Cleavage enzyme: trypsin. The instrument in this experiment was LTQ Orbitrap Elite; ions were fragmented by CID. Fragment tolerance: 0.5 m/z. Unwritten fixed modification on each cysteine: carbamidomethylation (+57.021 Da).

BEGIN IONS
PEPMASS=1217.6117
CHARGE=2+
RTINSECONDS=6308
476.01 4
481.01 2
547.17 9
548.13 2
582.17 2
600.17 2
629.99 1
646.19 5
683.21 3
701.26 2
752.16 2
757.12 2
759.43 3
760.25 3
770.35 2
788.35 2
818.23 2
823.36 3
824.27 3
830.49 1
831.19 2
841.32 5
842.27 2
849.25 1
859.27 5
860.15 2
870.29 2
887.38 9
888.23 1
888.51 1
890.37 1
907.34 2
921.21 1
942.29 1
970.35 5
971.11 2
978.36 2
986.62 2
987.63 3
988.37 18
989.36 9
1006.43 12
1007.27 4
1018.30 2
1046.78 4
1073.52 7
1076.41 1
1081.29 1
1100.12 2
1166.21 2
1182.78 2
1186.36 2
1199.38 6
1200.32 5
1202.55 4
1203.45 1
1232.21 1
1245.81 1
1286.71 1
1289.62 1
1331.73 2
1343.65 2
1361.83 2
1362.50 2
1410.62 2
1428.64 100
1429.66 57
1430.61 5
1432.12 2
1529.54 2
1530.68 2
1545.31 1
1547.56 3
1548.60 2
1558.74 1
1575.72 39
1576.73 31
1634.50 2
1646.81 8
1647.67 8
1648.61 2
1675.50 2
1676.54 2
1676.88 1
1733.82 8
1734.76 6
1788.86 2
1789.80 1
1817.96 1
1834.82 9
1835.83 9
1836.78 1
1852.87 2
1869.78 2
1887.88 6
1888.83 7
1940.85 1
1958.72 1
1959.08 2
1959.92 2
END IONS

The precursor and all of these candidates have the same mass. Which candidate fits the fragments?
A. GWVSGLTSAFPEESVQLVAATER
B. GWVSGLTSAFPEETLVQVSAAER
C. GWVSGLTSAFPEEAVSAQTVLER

Candidate A, GWVSGLTSAFPEESVQLVAATER.

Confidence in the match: 99%
Annotation: 547.17 is y5, 548.13 is y5 13C, 600.17 is b6, 646.19 is y6, 683.21 is b7-H2O, 701.26 is b7, 759.43 is y7, 770.35 is b8-H2O, 788.35 is b8, 841.32 is b9-H2O, 842.27 is b9-H2O 13C, 859.27 is b9, 860.15 is b9 13C, 887.38 is y8, 888.23 is y8 13C, 978.36 is a10, 986.62 is y9, 988.37 is b10-H2O, 989.36 is b10-H2O 13C, 1006.43 is b10, 1007.27 is b10 13C, 1073.52 is y10, 1202.55 is y11, 1203.45 is y11 13C, 1331.73 is y12, 1343.65 is b13-H2O, 1428.64 is y13, 1429.66 is y13 13C, 1547.56 is b15, 1548.60 is b15 13C, 1575.72 is y14, 1576.73 is y14 13C, 1646.81 is y15, 1647.67 is y15 13C, 1733.82 is y16, 1734.76 is y16 13C, 1834.82 is y17, 1835.83 is y17 13C, 1869.78 is b18-H2O, 1887.88 is b18, 1888.83 is b18 13C